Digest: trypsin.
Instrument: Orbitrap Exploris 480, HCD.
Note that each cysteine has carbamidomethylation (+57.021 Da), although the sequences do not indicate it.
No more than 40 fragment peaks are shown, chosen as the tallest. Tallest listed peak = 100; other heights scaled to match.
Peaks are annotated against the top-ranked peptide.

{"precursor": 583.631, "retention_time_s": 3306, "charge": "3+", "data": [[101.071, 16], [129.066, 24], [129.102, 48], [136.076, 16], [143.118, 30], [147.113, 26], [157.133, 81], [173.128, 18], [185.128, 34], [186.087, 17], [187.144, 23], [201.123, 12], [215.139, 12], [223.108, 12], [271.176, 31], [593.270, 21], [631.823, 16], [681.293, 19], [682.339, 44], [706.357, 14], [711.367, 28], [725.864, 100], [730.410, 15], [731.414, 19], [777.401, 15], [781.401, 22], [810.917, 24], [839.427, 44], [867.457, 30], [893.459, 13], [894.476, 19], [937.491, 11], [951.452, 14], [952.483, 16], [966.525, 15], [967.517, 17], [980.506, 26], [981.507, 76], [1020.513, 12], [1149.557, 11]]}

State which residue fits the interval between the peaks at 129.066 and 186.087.
For a gap of 57.021, the match is glycine (G), with residue mass 57.021.

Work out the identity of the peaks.
y1 +K (147.113), y5 (593.270), y6 +L (706.357), y9 +DKA (1020.513), y10 +E (1149.557), y11 2+ +L (631.823), y13 2+ +ST (725.864), y15 2+ +GI (810.917), y16 2+ +G (839.427), b2 +AG (129.066), b3 +G (186.087), y1-H2O (129.102), b8-H2O (711.367), a2 (101.071)

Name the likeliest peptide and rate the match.
* AGGISTLEDKALGCTQK [99%]
Likely interfering peptide: SLVHNMVVGVSEGYKK (3+), giving b2 (201.123), b7 (781.401), y8 (867.457), b9 (937.491), y9 (966.525)